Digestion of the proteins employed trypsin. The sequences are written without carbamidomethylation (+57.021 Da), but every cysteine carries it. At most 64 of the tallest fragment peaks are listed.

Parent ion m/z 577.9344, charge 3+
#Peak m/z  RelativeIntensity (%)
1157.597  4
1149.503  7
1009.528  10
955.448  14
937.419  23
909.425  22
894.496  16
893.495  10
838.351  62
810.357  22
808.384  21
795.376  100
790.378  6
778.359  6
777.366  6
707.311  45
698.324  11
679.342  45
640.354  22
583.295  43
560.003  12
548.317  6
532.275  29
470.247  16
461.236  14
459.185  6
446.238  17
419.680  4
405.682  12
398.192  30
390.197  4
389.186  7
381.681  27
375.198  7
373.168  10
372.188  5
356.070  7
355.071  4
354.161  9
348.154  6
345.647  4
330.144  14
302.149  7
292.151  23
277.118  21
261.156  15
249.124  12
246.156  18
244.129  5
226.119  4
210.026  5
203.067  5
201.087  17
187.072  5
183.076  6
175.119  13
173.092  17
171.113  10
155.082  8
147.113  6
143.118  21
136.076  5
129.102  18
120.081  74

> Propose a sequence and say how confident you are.
SGERYNMVPDHAEAR
Match confidence: 0.99

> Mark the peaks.
y1 175.119, y2 246.156, y3 375.198, y4 446.238, y5 583.295, y5++ 292.151, y6 698.324, y7 795.376, y7++ 398.192, b6 707.311, b6++ 354.161, b7 838.351, b7++ 419.680, b8 937.419, b10 1149.503, y7-H2O 777.366, y7-H2O++ 389.186, b6-NH3++ 345.647, a7 810.357, a8 909.425, internal-AE-CO 173.092, internal-AE-H2O 183.076, internal-GE 187.072, internal-AE 201.087, imm Y 136.076

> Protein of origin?
Putative dipeptidase SAV1751 (SAV1751, Q7A2R1), residues 211 to 225.

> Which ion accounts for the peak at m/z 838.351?
m/z 838.351 represents b7, namely the first 7 residues (SGERYNM), charge 1+.